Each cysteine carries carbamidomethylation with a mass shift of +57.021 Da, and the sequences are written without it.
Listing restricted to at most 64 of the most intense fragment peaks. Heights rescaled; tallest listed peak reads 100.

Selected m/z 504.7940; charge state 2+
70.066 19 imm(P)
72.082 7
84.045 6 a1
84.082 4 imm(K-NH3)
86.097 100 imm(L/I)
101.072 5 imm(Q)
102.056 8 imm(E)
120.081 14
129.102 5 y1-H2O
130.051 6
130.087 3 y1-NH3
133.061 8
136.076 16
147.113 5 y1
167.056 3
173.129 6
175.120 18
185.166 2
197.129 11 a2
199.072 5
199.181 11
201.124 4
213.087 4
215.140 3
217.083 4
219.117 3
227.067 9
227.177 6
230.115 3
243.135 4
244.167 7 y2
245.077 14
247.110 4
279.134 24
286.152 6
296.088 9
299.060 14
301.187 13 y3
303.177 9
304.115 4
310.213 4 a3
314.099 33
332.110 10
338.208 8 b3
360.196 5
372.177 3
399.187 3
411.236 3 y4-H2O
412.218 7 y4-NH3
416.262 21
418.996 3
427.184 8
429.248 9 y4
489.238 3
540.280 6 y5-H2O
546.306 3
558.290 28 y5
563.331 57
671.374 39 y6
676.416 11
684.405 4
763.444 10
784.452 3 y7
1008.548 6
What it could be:
* (pyro)-QIILEQGPK (confidence 0.99)
Formula: C46H77N11O14
Calculated monoisotopic mass: 1007.5651 Da
Precursor mass error: +8.2 ppm
Explained intensity: 43%
Backbone bonds with an ion: 7 of 8
Protein match: Pyruvate carboxylase (SMACR_05967, A0A8S8ZUM7)
Protein positions: 516-524
Taxon: Sordaria macrospora
Neutral mass: 1007.573 Da
Order taken from the database: Q1-I2

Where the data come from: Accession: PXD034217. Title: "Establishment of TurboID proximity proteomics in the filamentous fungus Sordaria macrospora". Biological source: Sordaria macrospora. The study establishes TurboID-based proximity labeling (BioID) in the filamentous fungus Sordaria macrospora, using the STRIPAK complex interactor SCI1 as bait. Four biological replicates of a deletion strain complemented with SCI1-TurboID and four of a control strain expressing free TurboID were biotin-boosted, and biotinylated proteins were affinity-enriched and quantified label-free. Experimental condition: material: mycelium; medium: Sordaria Westergaard's medium with 50 nM biotin and 40 mg/L arginine; time: 4 days growth; treatment: biotin boost 10 µM, 30 min; extract: biotin affinity purification (Strep-Tactin). Protease used: trypsin. Data were collected on Q Exactive HF. Fragment m/z values are singly charged equivalents where a charge could be assigned, and as recorded otherwise.